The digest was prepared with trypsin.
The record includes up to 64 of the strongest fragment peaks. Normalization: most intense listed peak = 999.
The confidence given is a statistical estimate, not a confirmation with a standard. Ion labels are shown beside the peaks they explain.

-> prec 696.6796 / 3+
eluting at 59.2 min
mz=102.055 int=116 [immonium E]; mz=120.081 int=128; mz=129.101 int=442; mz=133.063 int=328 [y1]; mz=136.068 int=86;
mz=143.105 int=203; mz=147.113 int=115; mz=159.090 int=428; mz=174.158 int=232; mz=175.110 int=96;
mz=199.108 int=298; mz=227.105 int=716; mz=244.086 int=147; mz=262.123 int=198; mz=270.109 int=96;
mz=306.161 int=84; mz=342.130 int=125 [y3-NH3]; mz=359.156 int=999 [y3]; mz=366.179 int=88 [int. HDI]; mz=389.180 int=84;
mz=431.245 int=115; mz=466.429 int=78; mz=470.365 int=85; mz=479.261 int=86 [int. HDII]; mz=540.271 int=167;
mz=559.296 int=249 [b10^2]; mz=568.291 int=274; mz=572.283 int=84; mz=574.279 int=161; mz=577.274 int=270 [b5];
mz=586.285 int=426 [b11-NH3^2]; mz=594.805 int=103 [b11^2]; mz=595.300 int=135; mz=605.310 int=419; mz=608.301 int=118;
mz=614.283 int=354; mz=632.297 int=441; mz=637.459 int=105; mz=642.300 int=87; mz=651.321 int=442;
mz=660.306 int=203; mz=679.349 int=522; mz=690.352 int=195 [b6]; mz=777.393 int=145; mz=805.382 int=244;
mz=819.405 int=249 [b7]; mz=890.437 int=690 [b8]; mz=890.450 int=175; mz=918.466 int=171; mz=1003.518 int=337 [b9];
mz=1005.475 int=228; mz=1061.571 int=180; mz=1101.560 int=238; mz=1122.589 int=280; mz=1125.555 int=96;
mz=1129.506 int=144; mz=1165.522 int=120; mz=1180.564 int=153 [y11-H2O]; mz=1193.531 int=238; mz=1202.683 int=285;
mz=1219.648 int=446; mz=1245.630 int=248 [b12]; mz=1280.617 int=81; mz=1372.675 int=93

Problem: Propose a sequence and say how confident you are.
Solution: NPHDIIEAINAGEIEIPEN (99%)

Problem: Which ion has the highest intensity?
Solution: For m/z 359.156, the assignment is y3: the last 3 residues (PEN), charge 1+.